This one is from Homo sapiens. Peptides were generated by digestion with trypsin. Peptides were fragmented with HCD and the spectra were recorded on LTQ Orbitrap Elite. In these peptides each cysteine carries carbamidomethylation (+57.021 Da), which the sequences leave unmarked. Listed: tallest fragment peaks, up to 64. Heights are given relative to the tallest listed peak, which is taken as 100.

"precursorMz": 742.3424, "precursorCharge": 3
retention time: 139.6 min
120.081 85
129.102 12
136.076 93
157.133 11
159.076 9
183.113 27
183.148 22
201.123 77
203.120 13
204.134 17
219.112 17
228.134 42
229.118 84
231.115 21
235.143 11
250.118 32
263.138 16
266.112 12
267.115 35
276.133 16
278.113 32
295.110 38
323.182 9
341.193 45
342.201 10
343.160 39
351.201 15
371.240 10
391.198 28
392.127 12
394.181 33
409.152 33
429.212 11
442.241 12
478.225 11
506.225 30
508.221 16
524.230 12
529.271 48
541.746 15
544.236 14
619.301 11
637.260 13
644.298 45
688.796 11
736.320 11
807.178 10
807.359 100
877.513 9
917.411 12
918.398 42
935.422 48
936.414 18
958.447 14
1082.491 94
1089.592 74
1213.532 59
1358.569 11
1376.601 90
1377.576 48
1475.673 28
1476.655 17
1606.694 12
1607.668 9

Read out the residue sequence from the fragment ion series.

The neutral mass is 2224.005 Da for the 3+ precursor at m/z 742.3424.

y ions: C-terminus first, starting mass water plus a proton (19.018):
y2 204.134: +185.116 = a gap that could be G + K
y3 341.193: +137.059 = H
y4 442.241: +101.048 = T
y5 529.271: +87.030 = S
y6 644.298: +115.027 = D
y7 807.359: +163.061 = Y
y8 935.422: +128.063 = Q
y9 1082.491: +147.069 = F
y10 1213.532: +131.041 = M
y11 1376.601: +163.069 = Y
y12 1475.673: +99.072 = V
y13 1606.694: +131.021 = M
End of the y ladder to MH+: 618.32 = a gap, not read here

Beginning at a proton (1.007), read the b ions from the N-terminus:
b2 229.118: +228.111 = a gap that could be D + L/I, or E + V, or M + P
b3 342.201: +113.083 = L/I
b5 619.301: +277.100 = a gap that could be N + Y

What the steps support is (228.111 Da)L(277.100 Da)MVYMFQYDSTH(185.116 Da); they leave the rest open. L = Leu or Ile.

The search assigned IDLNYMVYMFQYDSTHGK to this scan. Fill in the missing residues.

- ID: calculated 228.111, observed 228.111
- NY: calculated 277.106, observed 277.100
- GK: calculated 185.116, observed 185.116
Whole peptide: calculated 2223.997 Da, measured 2224.005.

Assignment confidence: 0.99
Identified fragments: {"immonium F": 120.081, "y1-H2O": 129.102, "immonium Y": 136.076, "a2": 201.123, "int MV-CO": 203.120, "y2": 204.134, "int LN": 228.134, "b2": 229.118, "int MV": 231.115, "int VY-CO": 235.143, "int NY-CO": 250.118, "int VY": 263.138, "int YM-CO": 267.115, "int FQ": 276.133, "int NY": 278.113, "int YM": 295.110, "y3-H2O": 323.182, "y3": 341.193, "b3": 342.201, "int DLN": 343.160, "int LNY": 391.198, "int YMV": 394.181, "int NYM": 409.152, "y4": 442.241, "int DLNY": 506.225, "int NYMV": 508.221, "y5": 529.271, "y9 2+": 541.746, "b5": 619.301, "y6": 644.298, "y11 2+": 688.796, "y7": 807.359, "y8-H2O": 917.411, "y8-NH3": 918.398, "y8": 935.422, "y9": 1082.491, "y10": 1213.532, "y11-H2O": 1358.569, "y11": 1376.601, "y12": 1475.673, "y13": 1606.694}